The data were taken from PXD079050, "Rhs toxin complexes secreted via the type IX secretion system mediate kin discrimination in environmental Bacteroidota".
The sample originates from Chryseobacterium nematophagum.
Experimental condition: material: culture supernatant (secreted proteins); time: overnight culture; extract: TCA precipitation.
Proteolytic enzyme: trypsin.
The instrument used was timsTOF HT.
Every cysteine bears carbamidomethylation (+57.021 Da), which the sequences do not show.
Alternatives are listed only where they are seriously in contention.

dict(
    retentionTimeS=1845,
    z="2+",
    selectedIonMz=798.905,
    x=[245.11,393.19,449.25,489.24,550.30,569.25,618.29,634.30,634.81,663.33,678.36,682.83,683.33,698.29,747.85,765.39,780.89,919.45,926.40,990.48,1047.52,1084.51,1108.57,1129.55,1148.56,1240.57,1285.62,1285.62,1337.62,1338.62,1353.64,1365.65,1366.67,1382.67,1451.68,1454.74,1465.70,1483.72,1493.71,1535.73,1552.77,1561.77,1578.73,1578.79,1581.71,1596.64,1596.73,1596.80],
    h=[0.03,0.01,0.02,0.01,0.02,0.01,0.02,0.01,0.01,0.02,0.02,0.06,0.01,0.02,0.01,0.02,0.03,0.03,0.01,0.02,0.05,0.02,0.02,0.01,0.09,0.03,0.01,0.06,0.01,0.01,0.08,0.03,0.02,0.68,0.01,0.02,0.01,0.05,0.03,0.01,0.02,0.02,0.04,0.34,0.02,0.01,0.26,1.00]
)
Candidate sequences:
1. LTPHTGASTLEAQDR (99%)
Chemical formula: C66H109N21O25
Calculated mass: 1595.7903 Da
Intensity explained: 66%
Cleavages seen: 10 of 14
Specificity: one end was not made by the enzyme
Stretches of unproven order: T9-L10, A12-R15
Peak identities: 393.19 is int. PHTG, 449.25 is b4, 489.24 is y4, 550.30 is b5, 618.29 is y5, 634.30 is y12-H2O^2+, 634.81 is y12-NH3^2+, 678.36 is b7, 682.83 is y13-H2O^2+, 683.33 is y13-NH3^2+, 765.39 is b8, 919.45 is y8, 990.48 is y9, 1047.52 is y10, 1108.57 is b11, 1148.56 is y11, 1285.62 is y12, 1365.65 is y13-NH3, 1382.67 is y13, 1465.70 is y14-H2O, 1483.72 is y14, 1596.80 is precursor